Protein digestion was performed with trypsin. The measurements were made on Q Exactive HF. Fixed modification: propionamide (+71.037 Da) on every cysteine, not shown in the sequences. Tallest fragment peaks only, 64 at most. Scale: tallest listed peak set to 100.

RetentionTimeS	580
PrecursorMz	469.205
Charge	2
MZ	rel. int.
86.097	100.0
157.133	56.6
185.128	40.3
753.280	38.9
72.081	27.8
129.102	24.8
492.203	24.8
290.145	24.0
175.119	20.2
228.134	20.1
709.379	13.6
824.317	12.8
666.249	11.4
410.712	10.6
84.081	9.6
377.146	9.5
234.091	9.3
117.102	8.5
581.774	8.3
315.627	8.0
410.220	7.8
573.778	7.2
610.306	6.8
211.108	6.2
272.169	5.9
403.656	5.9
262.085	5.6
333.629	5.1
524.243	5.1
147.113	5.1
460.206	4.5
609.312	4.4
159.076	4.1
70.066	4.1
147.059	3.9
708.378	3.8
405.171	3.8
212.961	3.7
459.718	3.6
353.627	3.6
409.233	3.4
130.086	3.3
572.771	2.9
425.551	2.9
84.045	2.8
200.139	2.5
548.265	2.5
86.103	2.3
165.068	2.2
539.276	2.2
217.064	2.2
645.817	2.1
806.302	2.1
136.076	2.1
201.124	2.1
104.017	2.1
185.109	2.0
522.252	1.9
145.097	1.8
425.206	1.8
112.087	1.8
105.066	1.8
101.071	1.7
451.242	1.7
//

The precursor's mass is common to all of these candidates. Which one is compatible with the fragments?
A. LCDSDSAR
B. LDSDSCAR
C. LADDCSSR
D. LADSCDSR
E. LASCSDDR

Choice E (LASCSDDR). Per candidate, the matched b and y ions number 2 for A, 2 for B, 5 for C, 5 for D and 10 for E.

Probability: 0.99
Assignments: imm L/I 86.097, imm R-NH3 112.087, a2 157.133, int AS 159.076, y1 175.119, b2 185.128, int SC-CO 234.091, int SC 262.085, y2 290.145, y5++ 333.629, y6++ 377.146, y7-H2O++ 403.656, y3 405.171, y4 492.203, y5 666.249, y6 753.280, y7-H2O 806.302, y7 824.317